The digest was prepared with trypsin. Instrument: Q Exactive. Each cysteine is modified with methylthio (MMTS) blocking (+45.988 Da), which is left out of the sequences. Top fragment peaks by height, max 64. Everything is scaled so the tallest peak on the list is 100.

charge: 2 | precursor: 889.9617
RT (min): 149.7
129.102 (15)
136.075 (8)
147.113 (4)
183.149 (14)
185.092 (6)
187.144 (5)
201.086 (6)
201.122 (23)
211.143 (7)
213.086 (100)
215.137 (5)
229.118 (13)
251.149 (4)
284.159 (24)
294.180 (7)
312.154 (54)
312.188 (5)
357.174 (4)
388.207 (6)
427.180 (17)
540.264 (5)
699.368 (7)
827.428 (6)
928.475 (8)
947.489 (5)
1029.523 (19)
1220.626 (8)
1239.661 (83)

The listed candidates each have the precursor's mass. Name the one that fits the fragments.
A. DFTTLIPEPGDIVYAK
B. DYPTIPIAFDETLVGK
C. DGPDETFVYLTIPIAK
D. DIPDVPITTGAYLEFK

D: DIPDVPITTGAYLEFK.

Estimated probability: 99%
Explained peaks: {"129.102": "y1-H2O", "136.075": "immonium Y", "147.113": "y1", "201.122": "a2", "229.118": "b2", "294.180": "y2", "312.154": "internal PDV", "540.264": "b5", "699.368": "y5", "827.428": "y7", "928.475": "y8", "1029.523": "y9", "1239.661": "y11"}